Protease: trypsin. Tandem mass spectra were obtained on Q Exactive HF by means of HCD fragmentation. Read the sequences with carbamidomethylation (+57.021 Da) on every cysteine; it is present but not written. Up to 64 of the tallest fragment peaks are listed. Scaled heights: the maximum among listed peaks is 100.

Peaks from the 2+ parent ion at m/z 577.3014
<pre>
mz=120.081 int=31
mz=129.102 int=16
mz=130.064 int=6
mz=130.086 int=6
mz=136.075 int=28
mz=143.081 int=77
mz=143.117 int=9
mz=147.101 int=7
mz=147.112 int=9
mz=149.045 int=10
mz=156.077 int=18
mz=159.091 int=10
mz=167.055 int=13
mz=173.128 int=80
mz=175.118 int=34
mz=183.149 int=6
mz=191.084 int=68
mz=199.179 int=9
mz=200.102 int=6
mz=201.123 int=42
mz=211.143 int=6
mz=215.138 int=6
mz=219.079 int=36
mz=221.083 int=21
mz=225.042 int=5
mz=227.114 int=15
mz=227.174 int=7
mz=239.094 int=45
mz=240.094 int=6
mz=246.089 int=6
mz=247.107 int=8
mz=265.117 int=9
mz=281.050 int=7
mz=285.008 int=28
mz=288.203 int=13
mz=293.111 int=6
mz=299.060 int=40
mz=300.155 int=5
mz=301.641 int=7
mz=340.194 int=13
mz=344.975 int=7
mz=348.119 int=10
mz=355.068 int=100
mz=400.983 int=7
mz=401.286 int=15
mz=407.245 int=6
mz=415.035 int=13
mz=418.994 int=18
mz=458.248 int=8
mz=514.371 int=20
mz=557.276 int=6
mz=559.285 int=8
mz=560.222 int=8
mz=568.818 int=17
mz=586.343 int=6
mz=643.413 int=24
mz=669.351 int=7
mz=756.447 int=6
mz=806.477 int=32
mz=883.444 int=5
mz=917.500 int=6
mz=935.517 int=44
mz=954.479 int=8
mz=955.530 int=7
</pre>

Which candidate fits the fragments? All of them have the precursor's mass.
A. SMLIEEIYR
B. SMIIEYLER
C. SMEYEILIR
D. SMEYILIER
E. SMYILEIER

C, that is, SMEYEILIR.

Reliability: high
Matched peaks:
y1	175.118
y2	288.203
y3	401.286
y4	514.371
y5	643.413
y6	806.477
y7	935.517
b2	219.079
b3	348.119
y7-H2O	917.500
a2	191.084
imm Y	136.075